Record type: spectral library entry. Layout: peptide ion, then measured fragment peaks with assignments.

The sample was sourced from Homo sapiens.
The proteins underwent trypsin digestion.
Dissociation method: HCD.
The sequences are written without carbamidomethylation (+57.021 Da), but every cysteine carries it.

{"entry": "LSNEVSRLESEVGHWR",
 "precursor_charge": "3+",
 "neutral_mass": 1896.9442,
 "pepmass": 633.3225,
 "ions": {"892.937": [100, "y15^2"], "849.419": [74, "y14^2"], "110.072": [56, "immonium H"], "120.081": 51, "173.129": [48, "a2"], "728.377": [48, "y12^2 M+1"], "175.119": [47, "y1"], "727.878": [45, "y12^2"], "555.277": [41, "y4"], "201.123": [37, "b2"], "654.348": [34, "y5"], "884.430": [30, "y15-17^2"], "678.346": [29, "y11^2"], "870.417": [28, "y7"], "792.403": [25, "y13^2"], "792.893": 23, "129.102": 19, "244.092": [18, "int(NE)"], "783.389": [16, "y6"], "883.923": [16, "y15-18^2"], "840.907": [15, "y14-17^2"], "522.263": 14, "361.197": [14, "y2"], "611.324": 13, "669.331": [13, "y11-18^2"], "1112.537": [12, "y9"], "102.055": [11, "immonium E"], "202.082": [11, "int(SN)"], "136.076": 11, "498.254": [7, "y3"], "251.149": 7, "216.097": [7, "int(NE-28)"], "115.087": 7, "278.143": [7, "y4^2"], "784.376": 7, "155.118": 6, "223.155": 6, "159.092": [6, "immonium W"], "719.363": [6, "y12-17^2"], "683.418": 6}}
P(correct): 0.99

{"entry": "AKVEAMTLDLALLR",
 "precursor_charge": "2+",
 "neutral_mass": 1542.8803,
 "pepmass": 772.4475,
 "ions": {"800.426": 100, "129.103": 75, "1245.688": [53, "y11"], "1060.579": 48, "200.140": [44, "b2"], "1344.757": [43, "y12"], "1045.608": [41, "y9"], "947.495": 40, "1116.645": [40, "y10"], "914.567": [36, "y8"], "288.203": [33, "y2"], "585.409": [23, "y5"], "299.208": [22, "b3"], "173.129": 21, "175.119": [16, "y1"], "813.519": [15, "y7"], "281.198": [14, "b3-18"], "256.166": 14, "700.437": [13, "y6"], "201.124": [12, "int(VE-28)"], "286.140": 11, "300.156": [11, "int(VEA)"], "120.081": 11, "468.245": 11, "428.251": [10, "b4"], "355.161": 10, "399.224": 9, "385.208": 9, "736.929": [9, "y13^2"], "229.119": [8, "int(VE)"], "147.113": 8, "285.156": 8, "183.149": 7, "612.329": 7, "630.328": [7, "b6"], "372.189": 7, "975.564": 7, "703.373": 6, "456.246": 6, "171.113": 6}}
P(correct): 0.99

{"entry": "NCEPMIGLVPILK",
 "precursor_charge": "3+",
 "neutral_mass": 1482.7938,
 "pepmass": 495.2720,
 "ions": {"470.334": [100, "y4"], "739.508": [47, "y7"], "275.081": [46, "b2"], "116.071": 43, "260.197": [40, "y2"], "404.124": [37, "b3"], "120.081": 36, "211.144": [35, "int(PI)"], "136.076": 33, "501.177": [29, "b4"], "324.229": [24, "int(PIL)"], "104.053": [23, "immonium M"], "569.403": [22, "y5"], "183.150": [21, "int(PI-28)"], "632.218": [21, "b5"], "129.103": [20, "y1-18"], "188.201": 19, "147.113": [18, "y1"], "143.118": [17, "int(IG-28)"], "477.825": 16, "217.134": 14, "171.113": [13, "int(IG)"], "175.119": 12, "245.130": [11, "int(MI)"], "442.140": 11, "102.056": [10, "immonium E"], "345.159": 10, "132.077": 9, "134.045": 9, "556.220": 9, "313.115": 9, "529.282": 8, "802.324": [8, "b7"], "157.134": 8, "130.087": [7, "y1-17"], "258.054": [7, "b2-17"], "185.129": 7, "185.165": 7, "306.108": 7, "130.065": 7}}
P(correct): 0.99